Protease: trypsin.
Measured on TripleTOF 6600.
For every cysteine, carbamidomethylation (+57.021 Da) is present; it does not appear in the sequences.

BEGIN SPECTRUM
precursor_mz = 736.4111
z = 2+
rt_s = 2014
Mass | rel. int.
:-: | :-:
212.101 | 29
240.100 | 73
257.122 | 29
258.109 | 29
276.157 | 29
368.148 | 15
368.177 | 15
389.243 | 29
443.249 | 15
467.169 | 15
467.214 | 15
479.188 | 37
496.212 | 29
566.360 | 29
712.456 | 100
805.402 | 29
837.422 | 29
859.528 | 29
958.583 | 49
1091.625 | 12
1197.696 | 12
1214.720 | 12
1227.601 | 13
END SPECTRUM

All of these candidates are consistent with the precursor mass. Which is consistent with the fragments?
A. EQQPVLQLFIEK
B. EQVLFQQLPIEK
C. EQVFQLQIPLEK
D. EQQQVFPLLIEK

D, EQQQVFPLLIEK.

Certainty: 99%
Fragment annotation: 712.456 y6; 240.100 b2-H2O; 958.583 y8; 257.122 internal QQ; 258.109 b2; 276.157 y2; 389.243 y3; 496.212 b4-H2O; 566.360 internal PLLIE; 859.528 y7; 1197.696 y10-NH3; 1214.720 y10